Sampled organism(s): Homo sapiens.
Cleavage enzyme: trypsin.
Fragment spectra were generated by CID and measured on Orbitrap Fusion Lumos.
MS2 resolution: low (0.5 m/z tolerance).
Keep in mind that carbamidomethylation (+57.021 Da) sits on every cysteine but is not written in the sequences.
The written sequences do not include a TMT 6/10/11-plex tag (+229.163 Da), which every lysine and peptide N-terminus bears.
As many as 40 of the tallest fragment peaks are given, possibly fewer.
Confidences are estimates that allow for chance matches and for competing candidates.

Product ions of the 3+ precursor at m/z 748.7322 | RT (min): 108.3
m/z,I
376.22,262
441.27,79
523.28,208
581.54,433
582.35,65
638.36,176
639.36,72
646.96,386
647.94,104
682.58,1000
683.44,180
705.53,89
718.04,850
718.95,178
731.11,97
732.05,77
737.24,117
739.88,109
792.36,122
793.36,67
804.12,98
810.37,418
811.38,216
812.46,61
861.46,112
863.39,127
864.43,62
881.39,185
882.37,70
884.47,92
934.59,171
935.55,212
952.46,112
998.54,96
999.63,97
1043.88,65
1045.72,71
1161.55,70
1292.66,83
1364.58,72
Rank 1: LN[+0.9840]LEAINYMAADGDFK
Estimated probability: 85%
Modified residues: deamidation on N2 | Precursor error: +8.8 ppm | Share of listed intensity explained: 74% | Bonds covered: 10 of 15 | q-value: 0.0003 | Precursor neutral mass: 2243.175 Da
Fragment assignments:
376.22  y1
523.28  y2
638.36  y3
810.37  y5
881.39  y6
952.46  y7
737.24  y11(2+)
884.47  b6
998.54  b7
1161.55  b8
581.54  b8(2+)
1292.66  b9
646.96  b9(2+)
682.58  b10(2+)
718.04  b11(2+)
804.12  b13(2+)
861.46  b14(2+)
792.36  y5-H2O
863.39  y6-H2O
639.36  y3 iso1
811.38  y5 iso1
882.37  y6 iso1